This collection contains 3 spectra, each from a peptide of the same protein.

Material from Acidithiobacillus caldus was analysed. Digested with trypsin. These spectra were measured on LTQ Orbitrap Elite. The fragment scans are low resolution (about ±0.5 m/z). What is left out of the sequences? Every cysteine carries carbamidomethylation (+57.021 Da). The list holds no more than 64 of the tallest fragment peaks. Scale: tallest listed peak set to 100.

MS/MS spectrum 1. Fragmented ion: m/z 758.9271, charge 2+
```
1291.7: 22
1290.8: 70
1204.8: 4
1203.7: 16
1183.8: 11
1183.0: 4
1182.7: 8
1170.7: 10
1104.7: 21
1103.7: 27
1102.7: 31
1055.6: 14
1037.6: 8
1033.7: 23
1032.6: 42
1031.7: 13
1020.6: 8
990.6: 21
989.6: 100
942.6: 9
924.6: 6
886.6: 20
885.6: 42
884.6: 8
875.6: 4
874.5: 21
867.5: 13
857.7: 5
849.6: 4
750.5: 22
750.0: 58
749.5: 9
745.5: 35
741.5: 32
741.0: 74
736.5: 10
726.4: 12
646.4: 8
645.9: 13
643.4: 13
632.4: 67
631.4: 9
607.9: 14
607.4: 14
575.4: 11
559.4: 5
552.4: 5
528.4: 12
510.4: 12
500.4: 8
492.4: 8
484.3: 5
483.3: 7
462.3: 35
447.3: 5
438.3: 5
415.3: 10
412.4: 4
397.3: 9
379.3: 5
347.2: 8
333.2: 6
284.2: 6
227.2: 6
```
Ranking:
1. LLSTLDELGIDSLK: 0.99
Ions assigned: 227.2 (b(2)+), 347.2 (y(3)+), 397.3 (b(4)-H2O+), 415.3 (b(4)+), 462.3 (y(4)+), 500.4 (a(5)+), 510.4 (b(5)-H2O+), 528.4 (b(5)+), 575.4 (y(5)+), 632.4 (y(6)+), 643.4 (b(6)+), 645.9 (y(12)++), 745.5 (y(7)+), 750.0 (precursor-H2O++), 867.5 (b(8)-H2O+), 874.5 (y(8)+), 875.6 (y(8)+ isotope), 885.6 (b(8)+), 886.6 (b(8)+ isotope), 924.6 (b(9)-H2O+), 942.6 (b(9)+), 989.6 (y(9)+), 990.6 (y(9)+ isotope), 1037.6 (b(10)-H2O+), 1055.6 (b(10)+), 1102.7 (y(10)+), 1170.7 (b(11)+), 1203.7 (y(11)+), 1204.8 (y(11)+ isotope), 1290.8 (y(12)+), 1291.7 (y(12)+ isotope)

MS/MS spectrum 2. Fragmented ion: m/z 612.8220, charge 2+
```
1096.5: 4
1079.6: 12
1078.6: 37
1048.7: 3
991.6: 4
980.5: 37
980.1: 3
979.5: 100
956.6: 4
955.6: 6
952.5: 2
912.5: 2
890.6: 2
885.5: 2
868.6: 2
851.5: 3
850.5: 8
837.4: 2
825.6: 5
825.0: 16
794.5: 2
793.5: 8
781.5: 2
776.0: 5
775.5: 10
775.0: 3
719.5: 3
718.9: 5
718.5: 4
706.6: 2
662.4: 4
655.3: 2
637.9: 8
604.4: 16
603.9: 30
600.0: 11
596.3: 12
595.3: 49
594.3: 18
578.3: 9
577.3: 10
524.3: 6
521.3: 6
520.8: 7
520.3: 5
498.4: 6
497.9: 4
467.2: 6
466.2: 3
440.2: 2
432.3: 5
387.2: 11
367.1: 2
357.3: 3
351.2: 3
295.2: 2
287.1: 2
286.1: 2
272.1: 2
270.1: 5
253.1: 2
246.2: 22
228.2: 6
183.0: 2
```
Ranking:
1. IRSWSYGEVK: 0.99
Ions assigned: 228.2 (y(2)-H2O+), 246.2 (y(2)+), 270.1 (b(2)+), 432.3 (y(4)+), 577.3 (y(5)-H2O+), 595.3 (y(5)+), 596.3 (y(5)+ isotope), 603.9 (precursor-H2O++), 775.5 (b(6)-H2O+), 793.5 (b(6)+), 794.5 (b(6)+ isotope), 850.5 (b(7)+), 868.6 (y(7)+), 955.6 (y(8)+), 956.6 (y(8)+ isotope), 979.5 (b(8)+), 1078.6 (b(9)+), 1079.6 (b(9)+ isotope)

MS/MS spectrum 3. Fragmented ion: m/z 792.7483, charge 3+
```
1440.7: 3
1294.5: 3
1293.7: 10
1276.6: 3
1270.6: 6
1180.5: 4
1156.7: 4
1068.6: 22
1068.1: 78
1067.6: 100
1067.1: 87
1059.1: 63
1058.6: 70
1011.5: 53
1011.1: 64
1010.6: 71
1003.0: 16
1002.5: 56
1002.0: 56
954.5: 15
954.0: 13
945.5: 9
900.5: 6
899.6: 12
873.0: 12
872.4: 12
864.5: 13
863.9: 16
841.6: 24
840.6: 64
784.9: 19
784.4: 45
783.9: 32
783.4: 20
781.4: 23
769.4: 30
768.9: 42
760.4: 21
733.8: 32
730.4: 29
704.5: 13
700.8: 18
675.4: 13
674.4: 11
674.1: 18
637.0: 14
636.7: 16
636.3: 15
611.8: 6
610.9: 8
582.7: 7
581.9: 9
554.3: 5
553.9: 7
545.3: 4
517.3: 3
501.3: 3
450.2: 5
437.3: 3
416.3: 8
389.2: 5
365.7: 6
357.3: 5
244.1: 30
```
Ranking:
1. QRLIITDEHNEQHEYLIPK: 0.99
Ions assigned: 244.1 (y(2)+), 357.3 (y(3)+), 450.2 (y(7)++), 553.9 (b(9)++), 610.9 (b(10)++), 636.7 (b(15)+++), 674.1 (b(16)+++), 675.4 (b(11)++), 704.5 (y(11)++), 730.4 (b(12)-H2O++), 768.9 (y(12)++), 840.6 (b(7)+), 841.6 (b(7)+ isotope), 872.4 (b(14)++), 899.6 (y(7)+), 900.5 (y(7)+ isotope), 954.0 (b(15)++), 1010.6 (b(16)++), 1067.1 (b(17)++), 1156.7 (y(9)+), 1270.6 (y(10)+)

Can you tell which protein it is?
DNA-directed RNA polymerase subunit beta' (rpoC, A0A1E7YXM4).

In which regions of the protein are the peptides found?
IRSWSYGEVK (30-39), LLSTLDELGIDSLK (855-868), QRLIITDEHNEQHEYLIPK (1161-1179).

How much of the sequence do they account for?
Of 1382 residues, they cover 43 (3%).